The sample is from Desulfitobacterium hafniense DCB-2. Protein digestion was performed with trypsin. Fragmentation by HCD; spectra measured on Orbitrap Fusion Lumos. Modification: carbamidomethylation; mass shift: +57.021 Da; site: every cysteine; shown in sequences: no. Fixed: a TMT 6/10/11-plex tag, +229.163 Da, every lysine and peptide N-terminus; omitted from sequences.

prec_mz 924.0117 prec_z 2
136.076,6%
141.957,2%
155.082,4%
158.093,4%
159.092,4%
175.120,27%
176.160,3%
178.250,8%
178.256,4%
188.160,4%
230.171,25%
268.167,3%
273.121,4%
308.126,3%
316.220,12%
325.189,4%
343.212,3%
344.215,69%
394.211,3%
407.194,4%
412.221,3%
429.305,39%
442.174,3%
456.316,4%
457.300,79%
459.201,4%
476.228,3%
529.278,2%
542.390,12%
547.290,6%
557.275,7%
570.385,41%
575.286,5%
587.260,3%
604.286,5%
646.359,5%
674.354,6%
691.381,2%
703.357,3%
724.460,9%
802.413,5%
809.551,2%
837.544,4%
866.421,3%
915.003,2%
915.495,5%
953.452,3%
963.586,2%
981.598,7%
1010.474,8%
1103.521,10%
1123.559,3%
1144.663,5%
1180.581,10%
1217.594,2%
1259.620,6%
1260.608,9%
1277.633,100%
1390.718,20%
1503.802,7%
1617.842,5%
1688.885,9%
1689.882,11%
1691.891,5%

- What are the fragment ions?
  y1 +R 175.12, y3 +WD 476.23, y4 +Q 604.29, y5 +V 703.36, y6 +Y 866.42, y7 +S 953.45, y8 +G 1010.47, y9 +L 1123.56, y10 +G 1180.58, y11 +P 1277.63, y12 +L 1390.72, y13 +L 1503.80, b1 +N 344.22, b2 +L 457.30, b3 +L 570.39, b5 +PG 724.46, b6 +L 837.54, b8 +GS 981.60, b9 +Y 1144.66, y1-NH3 158.09, y2-NH3 273.12, y3-NH3 459.20, y4-NH3 587.26, y11-H2O 1259.62, y11-NH3 1260.61, b8-H2O 963.59, a1 316.22, a2 429.31, a3 542.39, a6 809.55, precursor-H2O++ 915.00, precursor-NH3++ 915.50, internal PG 155.08, internal LPG 268.17, internal GSY 308.13, internal PGLG 325.19, internal GSYV 407.19, internal PGLGS 412.22, internal PGLGSY 575.29, immonium Y 136.08, immonium W 159.09, whole tag 230.17

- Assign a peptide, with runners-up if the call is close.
  1. NLLPGLGSYVQWDR (confidence 0.99)

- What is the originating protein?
  Chorismate synthase (aroC, B8FQ92), residues 218 to 231.

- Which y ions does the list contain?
  y1, y3, y4, y5, y6, y7, y8, y9, y10, y11, y12 and y13.

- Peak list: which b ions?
  b1, b2, b3, b5, b6, b8 and b9.